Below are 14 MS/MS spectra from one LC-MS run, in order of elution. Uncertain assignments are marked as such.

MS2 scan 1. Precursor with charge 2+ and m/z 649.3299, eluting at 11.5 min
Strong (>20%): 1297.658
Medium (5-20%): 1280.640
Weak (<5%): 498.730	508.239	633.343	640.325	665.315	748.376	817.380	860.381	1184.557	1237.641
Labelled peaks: y5 (633.34) | y6 +D (748.38) | y10 (1184.56) | b6 (665.32) | y7-NH3 (860.38) | y8-H2O++ (498.73) | precursor-H2O++ (640.33) | precursor (1297.66)
Top hit: LGIHEDSTNRR (0.90)
Monoisotopic mass: 1296.6535 Da; Explained intensity: 88%; Bonds covered: 3 of 10; Protein's organism: Homo sapiens

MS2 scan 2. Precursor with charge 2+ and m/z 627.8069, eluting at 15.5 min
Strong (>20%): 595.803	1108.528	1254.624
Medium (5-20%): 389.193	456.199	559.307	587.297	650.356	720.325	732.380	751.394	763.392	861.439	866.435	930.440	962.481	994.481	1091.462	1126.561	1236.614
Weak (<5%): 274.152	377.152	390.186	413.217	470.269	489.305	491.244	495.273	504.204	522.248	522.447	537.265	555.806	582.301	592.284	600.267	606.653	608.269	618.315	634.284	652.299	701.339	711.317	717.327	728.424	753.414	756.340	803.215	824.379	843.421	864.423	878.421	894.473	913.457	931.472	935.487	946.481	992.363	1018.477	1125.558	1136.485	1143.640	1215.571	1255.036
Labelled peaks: y5 (650.36) | y6 +T (751.39) | y7 +D (866.44) | y8 +Q (994.48) | b3 +M[Oxidation]LQ (389.19) | b4 +D (504.20) | b9-NH3 (1091.46) | precursor-CH4SO++ (595.80)
Top hit: M[Oxidation]LQDTKDIM[Oxidation]K (0.90)
Monoisotopic mass: 1253.5996 Da; Explained intensity: 19%; Bonds covered: 4 of 9; Protein's organism: Homo sapiens

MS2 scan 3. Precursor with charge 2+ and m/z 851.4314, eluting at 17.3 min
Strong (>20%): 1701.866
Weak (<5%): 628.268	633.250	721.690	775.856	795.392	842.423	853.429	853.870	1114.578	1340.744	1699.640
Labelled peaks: y9 (1114.58) | precursor-H2O++ (842.42) | precursor (1701.87)
Top hit: INSTATPDQDRDKIK (0.60)

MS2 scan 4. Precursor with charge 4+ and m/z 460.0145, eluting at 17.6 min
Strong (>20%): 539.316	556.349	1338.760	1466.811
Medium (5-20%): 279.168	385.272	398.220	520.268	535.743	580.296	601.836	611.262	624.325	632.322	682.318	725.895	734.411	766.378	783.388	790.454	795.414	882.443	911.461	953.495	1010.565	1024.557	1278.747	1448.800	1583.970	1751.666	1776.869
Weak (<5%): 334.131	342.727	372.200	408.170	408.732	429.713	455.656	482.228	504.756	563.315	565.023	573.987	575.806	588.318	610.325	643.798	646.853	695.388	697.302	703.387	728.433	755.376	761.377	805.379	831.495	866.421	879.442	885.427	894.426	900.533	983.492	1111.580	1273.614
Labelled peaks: y5 (556.35) | y6++ +K (342.73) | y8 +DT (900.53) | y10++ +PQ (563.32) | y12 +GR (1338.76) | y13 +Q (1466.81) | y14++ +I (790.45) | y9-H2O (1010.57) | y13-H2O (1448.80) | b7-NH3 (695.39)
Top hit: VASIQGRPQDTKPGVKR (0.90)
Monoisotopic mass: 1836.0330 Da; Explained intensity: 44%; Bonds covered: 7 of 16; Protein's organism: Homo sapiens

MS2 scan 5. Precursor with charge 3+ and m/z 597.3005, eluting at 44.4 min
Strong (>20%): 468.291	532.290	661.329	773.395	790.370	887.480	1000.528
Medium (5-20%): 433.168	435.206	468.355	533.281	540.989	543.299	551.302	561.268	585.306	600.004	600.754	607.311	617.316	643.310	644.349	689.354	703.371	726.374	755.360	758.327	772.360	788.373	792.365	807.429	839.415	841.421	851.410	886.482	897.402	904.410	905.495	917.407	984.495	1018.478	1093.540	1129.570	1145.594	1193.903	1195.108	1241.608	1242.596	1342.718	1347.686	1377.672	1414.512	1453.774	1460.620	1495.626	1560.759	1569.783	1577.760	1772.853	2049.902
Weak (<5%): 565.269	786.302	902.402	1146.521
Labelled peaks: y4 (532.29) | y5 +E (661.33) | y6 +E (790.37) | y7 +N (904.41) | y9 +EL (1146.52) | y13 (1577.76) | b5 (543.30) | b6 +T (644.35) | b7 +E (773.40) | b8 +L (886.48) | b9 +N (1000.53) | b10 +E (1129.57) | y4-CH4SO (468.29) | y5-H2O (643.31) | y6-H2O (772.36) | y9-NH3++ (565.27) | b11-NH3 (1241.61) | b13-NH3++ (726.37)
Top hit: LVDKSTELNEEPLM[Oxidation]R (0.99)
Monoisotopic mass: 1788.8928 Da; Explained intensity: 51%; Bonds covered: 8 of 14; Protein's organism: Homo sapiens

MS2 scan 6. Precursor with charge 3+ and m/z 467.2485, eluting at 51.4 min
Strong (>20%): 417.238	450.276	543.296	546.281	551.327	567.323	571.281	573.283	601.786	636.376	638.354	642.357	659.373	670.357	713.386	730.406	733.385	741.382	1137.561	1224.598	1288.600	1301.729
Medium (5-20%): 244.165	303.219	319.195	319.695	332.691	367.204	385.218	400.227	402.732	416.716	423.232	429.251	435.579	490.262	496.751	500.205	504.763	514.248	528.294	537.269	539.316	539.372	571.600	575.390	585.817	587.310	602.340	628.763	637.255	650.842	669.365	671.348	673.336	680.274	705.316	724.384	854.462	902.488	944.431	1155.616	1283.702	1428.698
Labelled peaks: y3 +ELR (417.24) | y4 +E (546.28) | y5 +L (659.37) | y6 +A (730.41) | y11++ (650.84) | b3 +VRE (385.22) | b5 +GE (571.28) | b6 +V (670.36) | b7 +A (741.38) | b8 +L (854.46) | y3-NH3 (400.23) | y5-NH3 (642.36) | y6-NH3 (713.39) | b3-H2O (367.20)
Top hit: VREGEVALEELR (0.90)
Monoisotopic mass: 1398.7467 Da; Explained intensity: 43%; Bonds covered: 7 of 11; Protein's organism: Homo sapiens

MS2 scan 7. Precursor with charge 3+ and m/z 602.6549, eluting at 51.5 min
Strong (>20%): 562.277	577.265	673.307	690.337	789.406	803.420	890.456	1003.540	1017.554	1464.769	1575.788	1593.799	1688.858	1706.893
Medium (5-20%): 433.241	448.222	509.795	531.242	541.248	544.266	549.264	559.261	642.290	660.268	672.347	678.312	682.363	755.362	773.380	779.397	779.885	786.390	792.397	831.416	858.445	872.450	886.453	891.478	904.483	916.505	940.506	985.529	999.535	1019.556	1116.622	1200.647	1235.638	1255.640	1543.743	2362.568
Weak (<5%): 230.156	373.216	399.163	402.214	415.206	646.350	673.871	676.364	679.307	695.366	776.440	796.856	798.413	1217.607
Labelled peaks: y7 (789.41) | y8 +T (890.46) | y9 +L (1003.54) | y13 (1464.77) | b7 (803.42) | b8 +L (916.51) | b9 +T (1017.55) | y8-H2O (872.45) | y9-H2O (985.53) | b7-NH3 (786.39) | b9-H2O (999.54)
Top hit: LEVINSFLTDASQGRR (0.85)
Monoisotopic mass: 1804.9432 Da; Explained intensity: 31%; Bonds covered: 4 of 15; Protein's organism: Homo sapiens

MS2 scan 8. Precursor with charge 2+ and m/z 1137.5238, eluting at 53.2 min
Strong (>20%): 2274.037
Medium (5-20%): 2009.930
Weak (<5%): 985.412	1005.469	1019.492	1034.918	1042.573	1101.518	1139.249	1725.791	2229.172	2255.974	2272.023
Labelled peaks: y9 (1019.49) | y19 (2009.93) | y19++ (1005.47) | precursor (2274.04)
Top hit: YTPTSPSYSPSSPEYTPTSPK (0.60)

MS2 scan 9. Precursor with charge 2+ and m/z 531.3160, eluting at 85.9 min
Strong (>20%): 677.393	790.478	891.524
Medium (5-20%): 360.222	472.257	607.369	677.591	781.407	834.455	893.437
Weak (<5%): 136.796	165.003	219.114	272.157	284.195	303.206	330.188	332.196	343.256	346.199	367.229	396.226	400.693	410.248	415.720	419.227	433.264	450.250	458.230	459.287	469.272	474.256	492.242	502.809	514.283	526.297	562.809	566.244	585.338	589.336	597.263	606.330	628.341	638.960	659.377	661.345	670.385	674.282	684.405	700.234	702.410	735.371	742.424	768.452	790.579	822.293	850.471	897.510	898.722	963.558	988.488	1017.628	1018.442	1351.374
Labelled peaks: y3 +VGK (303.21) | y4 +G (360.22) | y5 +V (459.29) | y7 +FA (677.39) | y8 +I (790.48) | y9 +T (891.52) | y10++ +I (502.81) | b3 +GIT (272.16) | b7 (702.41) | b4-H2O (367.23) | b6-H2O (585.34) | b7-H2O (684.41) | b10-H2O (897.51) | IFA internal (332.20)
Top hit: GITIFAVGVGK (0.99)
Monoisotopic mass: 1060.6281 Da; Explained intensity: 58%; Bonds covered: 7 of 10; Protein's organism: Homo sapiens

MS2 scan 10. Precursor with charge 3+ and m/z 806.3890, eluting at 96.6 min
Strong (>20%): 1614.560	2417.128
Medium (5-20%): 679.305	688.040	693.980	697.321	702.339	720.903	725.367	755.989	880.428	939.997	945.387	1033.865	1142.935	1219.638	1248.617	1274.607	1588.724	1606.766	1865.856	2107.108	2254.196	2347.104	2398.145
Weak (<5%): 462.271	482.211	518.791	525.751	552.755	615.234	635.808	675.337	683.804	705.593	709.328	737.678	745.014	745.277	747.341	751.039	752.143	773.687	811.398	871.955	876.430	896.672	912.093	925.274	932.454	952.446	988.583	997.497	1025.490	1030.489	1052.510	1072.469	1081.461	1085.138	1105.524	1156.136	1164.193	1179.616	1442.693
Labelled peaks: y8 (1052.51) | b8 (880.43) | b15++ (811.40) | b17++ +EL (932.45) | b12-H2O (1248.62)
Top hit: HKGSPFPEVAESVQQELESYR (0.60)

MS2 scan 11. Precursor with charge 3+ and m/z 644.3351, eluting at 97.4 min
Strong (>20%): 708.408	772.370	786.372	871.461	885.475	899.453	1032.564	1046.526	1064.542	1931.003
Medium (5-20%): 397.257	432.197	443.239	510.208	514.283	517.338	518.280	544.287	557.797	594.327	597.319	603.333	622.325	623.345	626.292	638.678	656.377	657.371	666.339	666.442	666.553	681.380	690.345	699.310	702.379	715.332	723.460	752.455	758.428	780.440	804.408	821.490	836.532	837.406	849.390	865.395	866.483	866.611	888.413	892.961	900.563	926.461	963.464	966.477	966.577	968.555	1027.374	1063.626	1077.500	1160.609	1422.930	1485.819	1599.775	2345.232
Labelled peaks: y3 +HLK (397.26) | y4 +M[Oxidation] (544.29) | y5 +L (657.37) | y7 +LD (885.48) | y7++ (443.24) | y8 +F (1032.56) | b8 (786.37) | b9 +I (899.45) | b10 +F (1046.53) | b16++ (892.96) | y7-CH4SO (821.49) | y8-CH4SO (968.56) | a9 (871.46) | precursor (1931.00)
Top hit: AGDLRDTGIFLDLM[Oxidation]HLK (0.90)
Monoisotopic mass: 1929.9982 Da; Explained intensity: 50%; Bonds covered: 7 of 16; Protein's organism: Homo sapiens

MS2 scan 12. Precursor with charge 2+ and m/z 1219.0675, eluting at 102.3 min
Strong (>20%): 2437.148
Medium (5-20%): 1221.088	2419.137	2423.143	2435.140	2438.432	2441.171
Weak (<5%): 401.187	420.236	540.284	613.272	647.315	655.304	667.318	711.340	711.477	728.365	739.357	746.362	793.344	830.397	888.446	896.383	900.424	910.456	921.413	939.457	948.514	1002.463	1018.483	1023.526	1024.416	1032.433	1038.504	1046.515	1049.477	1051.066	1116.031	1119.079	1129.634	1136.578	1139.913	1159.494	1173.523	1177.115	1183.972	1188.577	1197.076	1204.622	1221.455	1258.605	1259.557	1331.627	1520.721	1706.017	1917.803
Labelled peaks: y5 (667.32) | y13 (1520.72) | b6 (647.32) | b10 (1018.48) | b4-NH3 (401.19) | b7-H2O (728.37) | b9-NH3 (900.42) | precursor (2437.15)
Top hit: QFAAQTVGNTYGNFSLATM[Oxidation]FPR (0.60)

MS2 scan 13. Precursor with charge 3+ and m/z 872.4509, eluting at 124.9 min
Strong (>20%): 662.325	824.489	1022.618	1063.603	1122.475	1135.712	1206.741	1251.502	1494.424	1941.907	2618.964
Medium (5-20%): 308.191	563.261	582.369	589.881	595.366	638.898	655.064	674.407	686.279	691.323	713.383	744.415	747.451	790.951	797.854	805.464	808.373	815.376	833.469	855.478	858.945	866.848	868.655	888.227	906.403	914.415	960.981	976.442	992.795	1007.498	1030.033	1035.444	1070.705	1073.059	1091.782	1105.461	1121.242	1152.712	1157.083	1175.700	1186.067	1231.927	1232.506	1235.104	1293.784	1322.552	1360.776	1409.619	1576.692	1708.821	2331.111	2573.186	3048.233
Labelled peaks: y5 (563.26) | y6 +V (662.33) | y8 +DE (906.40) | y9 +E (1035.44) | y10 +S (1122.48) | y11 +E (1251.50) | y12 +A (1322.55) | y13 +S (1409.62) | b7 (824.49) | b9 +VV (1022.62) | b10 +L (1135.71) | b11 +A (1206.74) | b12 +S (1293.78) | b14++ +AE (747.45) | b15++ +S (790.95) | b16++ +E (855.48) | b23++ (1235.10) | y10-NH3 (1105.46) | y15-NH3 (1576.69) | b11-NH3++ (595.37) | b12-NH3++ (638.90) | b13-NH3++ (674.41)
Top hit: KQFPPILVVLASAESEDEVEEASK (0.90)
Monoisotopic mass: 2614.3378 Da; Explained intensity: 48%; Bonds covered: 12 of 23; Protein's organism: Homo sapiens

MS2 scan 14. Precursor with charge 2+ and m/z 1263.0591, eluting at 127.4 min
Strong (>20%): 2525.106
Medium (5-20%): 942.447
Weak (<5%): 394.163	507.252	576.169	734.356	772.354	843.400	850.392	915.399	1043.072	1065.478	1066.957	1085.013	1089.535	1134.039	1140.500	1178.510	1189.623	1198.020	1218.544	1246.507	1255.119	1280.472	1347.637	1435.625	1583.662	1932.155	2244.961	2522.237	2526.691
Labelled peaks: y3 +DM[Oxidation]I (394.16) | y4 +L (507.25) | y7 +DDL (850.39) | y11 (1178.51) | y14 +FEE (1583.66) | b8 (772.35) | b9 +A (843.40) | b10 +V (942.45) | b11 +F (1089.54) | b12 +E (1218.54)
Top hit: DKPSGDTAAVFEEGGDVDDLLDM[Oxidation]I (0.90)
Monoisotopic mass: 2524.1163 Da; Explained intensity: 16%; Bonds covered: 9 of 23; Protein's organism: Homo sapiens

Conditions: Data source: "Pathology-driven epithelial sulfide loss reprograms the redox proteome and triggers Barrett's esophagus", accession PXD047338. The sample analysed here came from Homo sapiens. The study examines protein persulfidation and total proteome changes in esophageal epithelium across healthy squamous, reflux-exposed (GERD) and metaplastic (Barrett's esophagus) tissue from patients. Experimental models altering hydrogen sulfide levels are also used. Sample conditions: material: esophageal biopsy. enzyme=trypsin. Instrument | timsTOF Pro 2.